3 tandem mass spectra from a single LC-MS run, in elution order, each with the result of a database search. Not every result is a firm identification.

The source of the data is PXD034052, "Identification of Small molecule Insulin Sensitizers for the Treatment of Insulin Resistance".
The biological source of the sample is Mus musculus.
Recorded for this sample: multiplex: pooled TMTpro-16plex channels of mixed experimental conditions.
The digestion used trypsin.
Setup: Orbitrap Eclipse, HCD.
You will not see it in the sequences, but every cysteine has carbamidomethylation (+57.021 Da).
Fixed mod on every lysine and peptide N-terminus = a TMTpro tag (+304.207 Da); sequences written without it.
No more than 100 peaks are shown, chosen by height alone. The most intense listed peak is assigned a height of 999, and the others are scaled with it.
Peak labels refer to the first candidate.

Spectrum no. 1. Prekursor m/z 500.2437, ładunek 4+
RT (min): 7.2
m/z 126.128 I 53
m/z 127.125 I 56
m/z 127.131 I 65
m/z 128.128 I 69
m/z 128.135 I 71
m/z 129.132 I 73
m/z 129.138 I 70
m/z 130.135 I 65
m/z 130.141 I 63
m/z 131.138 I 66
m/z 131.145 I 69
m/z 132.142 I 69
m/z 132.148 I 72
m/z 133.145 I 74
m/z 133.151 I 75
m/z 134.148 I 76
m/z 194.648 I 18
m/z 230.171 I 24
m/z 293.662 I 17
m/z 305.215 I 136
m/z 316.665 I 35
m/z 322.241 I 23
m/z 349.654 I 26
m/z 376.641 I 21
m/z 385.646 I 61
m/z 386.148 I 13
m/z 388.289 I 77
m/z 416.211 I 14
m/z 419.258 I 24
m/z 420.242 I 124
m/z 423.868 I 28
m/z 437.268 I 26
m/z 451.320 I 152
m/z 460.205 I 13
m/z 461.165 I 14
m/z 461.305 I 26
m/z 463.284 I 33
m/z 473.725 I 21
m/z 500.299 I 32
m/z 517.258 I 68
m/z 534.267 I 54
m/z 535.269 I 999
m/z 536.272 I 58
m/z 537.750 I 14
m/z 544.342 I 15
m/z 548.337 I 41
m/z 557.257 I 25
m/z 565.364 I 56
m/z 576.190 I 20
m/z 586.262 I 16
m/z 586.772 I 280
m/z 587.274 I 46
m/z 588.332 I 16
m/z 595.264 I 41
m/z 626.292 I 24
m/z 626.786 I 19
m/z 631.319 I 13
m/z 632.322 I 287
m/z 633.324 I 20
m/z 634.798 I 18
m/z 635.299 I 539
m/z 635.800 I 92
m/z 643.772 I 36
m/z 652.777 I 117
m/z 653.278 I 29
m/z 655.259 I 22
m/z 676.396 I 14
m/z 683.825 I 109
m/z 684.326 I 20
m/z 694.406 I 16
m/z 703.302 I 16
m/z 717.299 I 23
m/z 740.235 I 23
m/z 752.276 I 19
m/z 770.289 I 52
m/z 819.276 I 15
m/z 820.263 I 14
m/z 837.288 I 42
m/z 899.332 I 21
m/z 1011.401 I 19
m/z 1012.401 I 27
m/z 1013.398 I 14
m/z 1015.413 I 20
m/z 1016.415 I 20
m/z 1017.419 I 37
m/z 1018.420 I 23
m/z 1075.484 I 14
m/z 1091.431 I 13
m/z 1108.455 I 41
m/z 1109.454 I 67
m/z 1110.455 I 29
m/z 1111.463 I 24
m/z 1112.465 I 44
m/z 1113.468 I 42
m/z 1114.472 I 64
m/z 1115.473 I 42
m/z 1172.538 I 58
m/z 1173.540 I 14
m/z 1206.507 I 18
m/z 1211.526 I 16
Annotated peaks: y1+ = 451.320, y2+ = 565.364, y4++ = 416.211, y5++ = 473.725, y6+ = 1075.484, y7+ = 1172.538, y7++ = 586.772, y8++ = 635.299, y9++ = 683.825, b1+ = 420.242, b2+ = 535.269, b3+ = 632.322, y2-NH3+ = 548.337, y8-H2O++ = 626.292, b2-H2O+ = 517.258, whole tag = 305.215, reporter = 126.128, reporter = 127.125, reporter = 127.131, reporter = 128.128, reporter = 128.135, reporter = 129.132, reporter = 129.138, reporter = 130.135, reporter = 130.141, reporter = 131.138, reporter = 131.145, reporter = 132.142, reporter = 132.148, reporter = 133.145, reporter = 133.151, reporter = 134.148, b2+ iso1 = 536.272, y7++ iso1 = 587.274, b3+ iso1 = 633.324, y8++ iso1 = 635.800, y9++ iso1 = 684.326, y7+ iso1 = 1173.540
Candidates:
1. DDPPPPEDDENK + a sodium ion in place of a proton (+21.982 Da) (site open) - highly likely
Taxon: Mus musculus

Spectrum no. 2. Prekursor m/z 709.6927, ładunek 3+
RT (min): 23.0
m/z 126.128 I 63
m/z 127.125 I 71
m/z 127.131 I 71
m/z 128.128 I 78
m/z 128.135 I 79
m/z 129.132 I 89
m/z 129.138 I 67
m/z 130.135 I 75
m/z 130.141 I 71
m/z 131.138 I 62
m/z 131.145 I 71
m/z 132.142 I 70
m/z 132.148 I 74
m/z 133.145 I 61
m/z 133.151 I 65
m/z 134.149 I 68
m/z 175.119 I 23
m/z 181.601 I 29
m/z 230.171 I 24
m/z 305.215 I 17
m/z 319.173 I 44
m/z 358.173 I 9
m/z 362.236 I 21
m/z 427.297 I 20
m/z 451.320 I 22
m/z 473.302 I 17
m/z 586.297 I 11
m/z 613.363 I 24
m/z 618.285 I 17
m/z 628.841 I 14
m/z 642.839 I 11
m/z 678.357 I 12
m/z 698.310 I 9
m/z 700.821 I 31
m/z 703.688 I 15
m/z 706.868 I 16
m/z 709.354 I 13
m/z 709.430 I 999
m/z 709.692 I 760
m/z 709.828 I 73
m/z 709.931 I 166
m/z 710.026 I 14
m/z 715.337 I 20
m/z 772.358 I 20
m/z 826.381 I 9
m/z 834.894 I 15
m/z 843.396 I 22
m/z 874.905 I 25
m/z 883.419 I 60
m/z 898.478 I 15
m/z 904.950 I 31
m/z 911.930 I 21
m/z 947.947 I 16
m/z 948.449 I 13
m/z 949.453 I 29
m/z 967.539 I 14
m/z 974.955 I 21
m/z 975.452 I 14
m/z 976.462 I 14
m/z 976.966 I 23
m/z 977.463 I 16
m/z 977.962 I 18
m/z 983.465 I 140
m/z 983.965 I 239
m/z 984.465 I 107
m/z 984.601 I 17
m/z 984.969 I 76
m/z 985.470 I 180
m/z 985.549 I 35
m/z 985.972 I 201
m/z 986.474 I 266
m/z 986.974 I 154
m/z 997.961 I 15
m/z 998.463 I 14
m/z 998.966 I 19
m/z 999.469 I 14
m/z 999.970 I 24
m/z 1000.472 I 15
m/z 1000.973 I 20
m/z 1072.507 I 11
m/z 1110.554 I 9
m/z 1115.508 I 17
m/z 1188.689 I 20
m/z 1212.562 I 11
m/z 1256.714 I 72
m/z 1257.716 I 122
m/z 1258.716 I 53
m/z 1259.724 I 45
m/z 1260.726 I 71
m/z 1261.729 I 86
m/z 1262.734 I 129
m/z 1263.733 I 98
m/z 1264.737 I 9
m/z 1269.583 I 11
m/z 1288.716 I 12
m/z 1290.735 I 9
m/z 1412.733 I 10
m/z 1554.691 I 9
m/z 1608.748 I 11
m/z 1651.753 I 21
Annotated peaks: y1+ = 175.119, y3+ = 319.173, y18++ = 834.894, y19++ = 883.419, b1+ = 362.236, b4+ = 613.363, b7+ = 898.478, y12-NH3+ = 1115.508, y13-NH3+ = 1212.562, y14-NH3+ = 1269.583, y15-NH3++ = 700.821, y17-NH3+ = 1554.691, y18-NH3+ = 1651.753, y18-NH3++ = 826.381, y19-NH3++ = 874.905, precursor-H2O+++ = 703.688, precursor+++ = 709.692, whole tag = 305.215, reporter = 126.128, reporter = 127.125, reporter = 127.131, reporter = 128.128, reporter = 128.135, reporter = 129.132, reporter = 129.138, reporter = 130.135, reporter = 130.141, reporter = 131.138, reporter = 131.145, reporter = 132.142, reporter = 132.148, reporter = 133.145, reporter = 133.151, reporter = 134.149, precursor+++ iso1 = 710.026
Candidates:
1. GPPGPMGPP(ox)GLAGPPGESGR with a sodium ion in place of a proton (+21.982 Da) (unlocalised) - less likely
2. GPPGPMGPPGLAGPP(ox)GESGR plus a sodium ion in place of a proton (+21.982 Da), site not determined - less likely

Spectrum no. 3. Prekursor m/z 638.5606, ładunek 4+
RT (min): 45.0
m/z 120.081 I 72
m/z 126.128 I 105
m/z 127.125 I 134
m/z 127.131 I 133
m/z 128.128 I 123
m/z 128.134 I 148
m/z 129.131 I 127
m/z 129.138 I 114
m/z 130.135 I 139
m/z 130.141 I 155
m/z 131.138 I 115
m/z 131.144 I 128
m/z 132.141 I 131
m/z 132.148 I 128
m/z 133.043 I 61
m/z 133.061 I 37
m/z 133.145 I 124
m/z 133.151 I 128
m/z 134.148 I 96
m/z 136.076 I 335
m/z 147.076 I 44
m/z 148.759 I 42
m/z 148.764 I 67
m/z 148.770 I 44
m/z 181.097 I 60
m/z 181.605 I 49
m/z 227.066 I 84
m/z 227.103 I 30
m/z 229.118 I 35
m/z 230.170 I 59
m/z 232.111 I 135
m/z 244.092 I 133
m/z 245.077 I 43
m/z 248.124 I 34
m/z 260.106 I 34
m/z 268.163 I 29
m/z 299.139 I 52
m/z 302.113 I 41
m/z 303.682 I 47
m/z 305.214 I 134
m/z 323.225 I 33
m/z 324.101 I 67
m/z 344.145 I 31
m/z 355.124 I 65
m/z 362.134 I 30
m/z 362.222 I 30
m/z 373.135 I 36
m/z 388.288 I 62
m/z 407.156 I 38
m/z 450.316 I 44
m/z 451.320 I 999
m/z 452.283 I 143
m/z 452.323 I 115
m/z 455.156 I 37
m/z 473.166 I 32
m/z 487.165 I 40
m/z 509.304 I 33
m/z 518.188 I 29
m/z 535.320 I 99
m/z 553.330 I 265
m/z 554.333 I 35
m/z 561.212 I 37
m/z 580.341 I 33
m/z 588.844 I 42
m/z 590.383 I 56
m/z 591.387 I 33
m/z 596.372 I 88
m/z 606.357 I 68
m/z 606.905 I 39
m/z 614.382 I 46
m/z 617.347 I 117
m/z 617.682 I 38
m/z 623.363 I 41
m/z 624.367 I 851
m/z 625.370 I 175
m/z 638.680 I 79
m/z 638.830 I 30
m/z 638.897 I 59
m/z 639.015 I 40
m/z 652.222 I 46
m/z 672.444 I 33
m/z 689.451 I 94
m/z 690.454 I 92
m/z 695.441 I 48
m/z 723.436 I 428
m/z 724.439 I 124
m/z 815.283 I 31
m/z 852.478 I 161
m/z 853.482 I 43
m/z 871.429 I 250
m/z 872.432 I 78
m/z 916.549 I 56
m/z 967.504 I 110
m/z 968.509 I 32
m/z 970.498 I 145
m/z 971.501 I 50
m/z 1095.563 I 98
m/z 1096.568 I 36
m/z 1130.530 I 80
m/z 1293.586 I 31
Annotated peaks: y1+ = 451.320, y2+ = 614.382, y4+ = 871.429, y5+ = 970.498, y6+ = 1130.530, y7+ = 1293.586, b1+ = 452.283, b2+ = 553.330, b3+ = 624.367, b4+ = 723.436, b5+ = 852.478, b6+ = 967.504, b7+ = 1095.563, b2-H2O+ = 535.320, b3-H2O+ = 606.357, a3+ = 596.372, a4+ = 695.441, int. ED-H2O = 227.066, int. VE = 229.118, int. CV-CO = 232.111, int. DQ = 244.092, int. ED = 245.077, int. CV = 260.106, int. YC = 324.101, int. VED = 344.145, int. EDQ-H2O = 355.124, int. EDQ = 373.135, int. DQY = 407.156, int. YYC = 487.165, imm(F) = 120.081, imm(C(cam)) = 133.043, imm(Y) = 136.076, whole tag = 305.214, reporter = 126.128, reporter = 127.125, reporter = 127.131, reporter = 128.128, reporter = 128.134, reporter = 129.131, reporter = 129.138, reporter = 130.135, reporter = 130.141, reporter = 131.138, reporter = 131.144, reporter = 132.141, reporter = 132.148, reporter = 133.145, reporter = 133.151, reporter = 134.148, y1+ iso1 = 452.323, b2+ iso1 = 554.333, b3+ iso1 = 625.370, b4+ iso1 = 724.439, b5+ iso1 = 853.482, y4+ iso1 = 872.432, b6+ iso1 = 968.509, y5+ iso1 = 971.501, b7+ iso1 = 1096.568
Candidates:
1. FTAVEDQYYCVD(-h2o)CYK - highly likely
Molecular formula: C103[13C]14H169N21[15N]4O34S2
Calculated mass: 2550.2056 Da
Precursor error: +3.0 ppm
Taxon: Mus musculus